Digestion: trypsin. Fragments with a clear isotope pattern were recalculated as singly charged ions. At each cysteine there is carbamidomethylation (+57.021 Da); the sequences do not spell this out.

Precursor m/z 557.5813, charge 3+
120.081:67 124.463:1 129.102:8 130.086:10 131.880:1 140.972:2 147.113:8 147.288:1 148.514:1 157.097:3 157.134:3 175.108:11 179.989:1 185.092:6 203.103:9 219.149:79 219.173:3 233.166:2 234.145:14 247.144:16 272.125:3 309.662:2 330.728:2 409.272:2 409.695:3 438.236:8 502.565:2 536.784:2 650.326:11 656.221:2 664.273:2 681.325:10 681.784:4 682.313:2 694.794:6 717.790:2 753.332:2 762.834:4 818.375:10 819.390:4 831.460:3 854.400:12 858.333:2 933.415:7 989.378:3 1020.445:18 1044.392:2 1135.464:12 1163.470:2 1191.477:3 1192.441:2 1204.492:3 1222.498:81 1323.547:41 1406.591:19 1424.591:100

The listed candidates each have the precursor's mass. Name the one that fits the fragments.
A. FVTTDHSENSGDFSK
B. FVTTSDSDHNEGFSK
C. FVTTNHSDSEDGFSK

B. Ion matches (b and y): 6 for A, 13 for B and 8 for C.

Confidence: confident
Peaks accounted for:
m/z 120.081: Imm-F
m/z 129.102: y1-H2O
m/z 130.086: y1-NH3
m/z 147.113: y1
m/z 175.108: internal TT-CO
m/z 185.092: internal TT-H2O
m/z 203.103: internal TT
m/z 219.149: a2
m/z 234.145: y2
m/z 247.144: b2
m/z 409.695: y7++
m/z 438.236: y4
m/z 681.325: y6
m/z 753.332: y14-H2O++
m/z 818.375: y7
m/z 933.415: y8
m/z 1020.445: y9
m/z 1135.464: y10
m/z 1204.492: y11-H2O
m/z 1222.498: y11
m/z 1323.547: y12
m/z 1406.591: y13-H2O
m/z 1424.591: y13